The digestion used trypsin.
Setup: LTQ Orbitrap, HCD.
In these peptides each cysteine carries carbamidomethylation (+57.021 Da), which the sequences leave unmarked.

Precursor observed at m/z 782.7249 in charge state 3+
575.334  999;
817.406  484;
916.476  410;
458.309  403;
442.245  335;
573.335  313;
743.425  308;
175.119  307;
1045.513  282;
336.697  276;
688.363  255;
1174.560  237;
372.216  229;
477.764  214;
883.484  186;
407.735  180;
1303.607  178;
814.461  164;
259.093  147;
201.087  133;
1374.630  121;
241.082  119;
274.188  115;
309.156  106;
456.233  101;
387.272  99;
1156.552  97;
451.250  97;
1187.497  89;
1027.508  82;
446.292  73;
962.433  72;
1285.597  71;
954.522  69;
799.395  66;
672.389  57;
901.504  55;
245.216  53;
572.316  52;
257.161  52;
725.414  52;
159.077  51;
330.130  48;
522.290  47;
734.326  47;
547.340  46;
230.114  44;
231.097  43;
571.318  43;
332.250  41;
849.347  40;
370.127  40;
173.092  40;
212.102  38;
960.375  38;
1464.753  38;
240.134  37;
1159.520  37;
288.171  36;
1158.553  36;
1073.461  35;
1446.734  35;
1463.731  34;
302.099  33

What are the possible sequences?
(+32.06)-VLSNEPAASAAEEEVEDDALVR
Probability: 0.90

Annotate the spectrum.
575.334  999 b5+;
817.406  484 y7+;
916.476  410 y8+;
458.309  403 y4+;
442.245  335 ?;
573.335  313 y5+;
743.425  308 b7+;
175.119  307 y1+;
1045.513  282 y9+;
336.697  276 ?;
688.363  255 y6+;
1174.560  237 y10+;
372.216  229 ?;
477.764  214 ?;
883.484  186 b9-H2O+;
407.735  180 ?;
1303.607  178 y11+;
814.461  164 b8+;
259.093  147 int EE;
201.087  133 int AE;
1374.630  121 y12+;
241.082  119 int EE-H2O;
274.188  115 y2+;
309.156  106 ?;
456.233  101 ?;
387.272  99 y3+;
1156.552  97 y10-H2O+;
451.250  97 ?;
1187.497  89 ?;
1027.508  82 y9-H2O+;
446.292  73 b4+;
962.433  72 ?;
1285.597  71 y11-H2O+;
954.522  69 b10-H2O+;
799.395  66 y7-H2O+;
672.389  57 b6+;
901.504  55 ?;
245.216  53 b2+;
572.316  52 ?;
257.161  52 y2-NH3+;
725.414  52 b7-H2O+;
159.077  51 int AS;
330.130  48 int AEE;
522.290  47 ?;
734.326  47 ?;
547.340  46 a5+;
230.114  44 int AAS;
231.097  43 int EE-CO;
571.318  43 ?;
332.250  41 b3+;
849.347  40 ?;
370.127  40 ?;
173.092  40 int AE-CO;
212.102  38 int AAS-H2O;
960.375  38 ?;
1464.753  38 ?;
240.134  37 int PAA;
1159.520  37 ?;
288.171  36 ?;
1158.553  36 ?;
1073.461  35 ?;
1446.734  35 ?;
1463.731  34 ?;
302.099  33 int DDA